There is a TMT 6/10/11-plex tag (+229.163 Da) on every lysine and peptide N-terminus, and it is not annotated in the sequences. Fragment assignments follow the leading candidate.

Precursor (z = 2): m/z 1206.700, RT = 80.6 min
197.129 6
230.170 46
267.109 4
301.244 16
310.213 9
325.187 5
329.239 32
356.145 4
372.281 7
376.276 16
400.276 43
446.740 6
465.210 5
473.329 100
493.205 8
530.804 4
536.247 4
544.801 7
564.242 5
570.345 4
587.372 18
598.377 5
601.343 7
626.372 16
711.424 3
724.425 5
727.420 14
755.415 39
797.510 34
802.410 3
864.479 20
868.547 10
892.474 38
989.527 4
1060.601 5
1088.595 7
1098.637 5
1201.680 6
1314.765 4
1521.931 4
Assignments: 376.276 is y1 +K; 473.329 is y2 +P; 587.372 is y3 +N; 797.510 is y5 +PL; 868.547 is y6 +A; 1098.637 is y8 +TE; 329.239 is b1 +V; 400.276 is b2 +A; 626.372 is b4 +PE; 755.415 is b5 +E; 892.474 is b6 +H; 989.527 is b7 +P; 1088.595 is b8 +V; 1201.680 is b9 +L; 601.343 is b9²⁺; 1314.765 is b10 +L; 570.345 is y3-NH3; 301.244 is a1; 372.281 is a2; 598.377 is a4; 727.420 is a5; 864.479 is a6; 1060.601 is a8; 197.129 is int(PV); 267.109 is int(EH); 310.213 is int(PVL); 325.187 is int(PLN); 356.145 is int(PEE); 493.205 is int(PEEH); 230.170 is tag ion
Assignment: VAPEEHPVLLTEAPLNPK
Probability: 99%
Modified residues: only the fixed ones | Elemental formula: C105[13C]8H184N24[15N]2O31 | Theoretical neutral mass: 2411.3830 Da | Cleavages seen: 14 of 17 | Order taken from the database: P3-E4, T11-E12, P14-L15

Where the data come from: In terms of species, the sample is from Drosophila melanogaster. Recorded for this sample: run type: fraction series; strain: w1118; material: thorax (skeletal muscle), male; mixed conditions: age 1 week and 8 weeks; fraction: 15. The digestion used trypsin. These are HCD spectra acquired on Orbitrap Fusion.